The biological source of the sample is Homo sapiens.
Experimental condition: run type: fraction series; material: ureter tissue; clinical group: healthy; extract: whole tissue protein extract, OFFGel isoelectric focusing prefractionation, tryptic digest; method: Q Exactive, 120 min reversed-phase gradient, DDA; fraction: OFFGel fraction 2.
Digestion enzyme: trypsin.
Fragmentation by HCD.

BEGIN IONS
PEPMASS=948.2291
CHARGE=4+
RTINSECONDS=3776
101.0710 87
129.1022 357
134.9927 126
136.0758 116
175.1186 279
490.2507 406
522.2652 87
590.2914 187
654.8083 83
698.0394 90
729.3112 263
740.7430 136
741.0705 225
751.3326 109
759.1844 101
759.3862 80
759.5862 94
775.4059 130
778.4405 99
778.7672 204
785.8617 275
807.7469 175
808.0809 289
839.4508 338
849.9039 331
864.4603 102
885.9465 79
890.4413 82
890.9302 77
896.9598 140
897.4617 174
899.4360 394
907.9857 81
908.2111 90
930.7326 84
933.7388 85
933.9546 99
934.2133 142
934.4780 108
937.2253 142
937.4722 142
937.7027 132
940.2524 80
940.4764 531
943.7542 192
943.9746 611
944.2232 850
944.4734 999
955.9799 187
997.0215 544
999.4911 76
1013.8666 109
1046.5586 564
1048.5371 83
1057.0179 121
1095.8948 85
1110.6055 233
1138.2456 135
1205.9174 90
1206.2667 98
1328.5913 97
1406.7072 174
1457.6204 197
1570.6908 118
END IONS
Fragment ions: {"imm Q": 101.0710, "imm Y": 136.0758, "y1": 175.1186, "y8^2": 490.2507, "y4": 522.2652, "y10^2": 590.2914, "y11^2": 654.8083, "y18^3": 698.0394, "b11^2": 729.3112, "y19^3": 740.7430, "b6": 751.3326, "y13^2": 775.4059, "y20^3": 778.4405, "b12^2": 785.8617, "y14^2": 839.4508, "b13^2": 849.9039, "y22^3": 864.4603, "b14-H2O^2": 890.4413, "b14-NH3^2": 890.9302, "y15^2": 896.9598, "y15^2+i": 897.4617, "b14^2": 899.4360, "y16^2": 940.4764, "parent-NH3^4": 943.9746, "parent-NH3^4+i": 944.2232, "parent-NH3^4+2i": 944.4734, "b15^2": 955.9799, "y17^2": 997.0215, "b16^2": 999.4911, "y25^3": 1013.8666, "y18^2": 1046.5586, "b17^2": 1057.0179, "y19^2": 1110.6055, "b30^3": 1205.9174, "b10": 1328.5913, "b11": 1457.6204, "b12": 1570.6908}
First choice: YSQKEDRYEEEIKVLSDKLKEAETRAEFAER, almost certain, 99%
PTMs: none | Chemical formula: C164H261N45O58 | Calculated mass: 3788.8857 Da | Precursor mass error: +0.4 ppm | From protein: Tropomyosin alpha-1 chain (TPM1, P09493) | Protein positions: 214-244 | Observed mass: 3788.887 Da | Stretches of unproven order: Y1-D6, R7-E9, L19-K20, A22-E23, T24-E27, F28-E30